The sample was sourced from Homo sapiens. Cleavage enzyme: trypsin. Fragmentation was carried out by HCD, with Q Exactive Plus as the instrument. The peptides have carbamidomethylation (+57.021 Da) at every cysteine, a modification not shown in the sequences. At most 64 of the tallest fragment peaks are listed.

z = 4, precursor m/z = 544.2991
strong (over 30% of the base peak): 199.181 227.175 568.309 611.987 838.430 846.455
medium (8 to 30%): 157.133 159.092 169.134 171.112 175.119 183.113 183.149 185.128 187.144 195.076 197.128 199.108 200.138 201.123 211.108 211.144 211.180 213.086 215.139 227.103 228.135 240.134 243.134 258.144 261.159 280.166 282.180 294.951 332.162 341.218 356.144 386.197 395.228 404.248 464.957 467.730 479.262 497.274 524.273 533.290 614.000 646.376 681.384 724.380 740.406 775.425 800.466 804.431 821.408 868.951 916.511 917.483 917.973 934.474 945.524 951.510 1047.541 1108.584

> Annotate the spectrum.
y(3)+ +KEK = 404.248; y(4)+ +E = 533.290; y(5)+ +I = 646.376; y(6)+ +E = 775.425; y(7)+ +A = 846.455; y(8)+ +V = 945.524; y(9)+ +Y = 1108.584; y(13)++ = 804.431; y(14)++ +E = 868.951; y(15)++ +P = 917.483; y(15)+++ = 611.987; b(2)+ +IL = 227.175; b(3)+ +N = 341.218; y(2)-H2O+ = 258.144; a(2)+ = 199.181; PEE internal = 356.144

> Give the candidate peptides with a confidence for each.
ILNPEEIEKYVAEIEKEK
Probability: 99%

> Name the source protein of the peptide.
Proteasome subunit alpha type-7 (PSMA7, O14818), residues 219 to 236.

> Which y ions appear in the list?
y3, y4, y5, y6, y7, y8, y9, y13, y14 and y15.

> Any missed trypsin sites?
Uncut after K9 and K16; total 2.

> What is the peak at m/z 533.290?
The ion y(4)+ accounts for m/z 533.290: the last 4 residues (EKEK), charge 1+.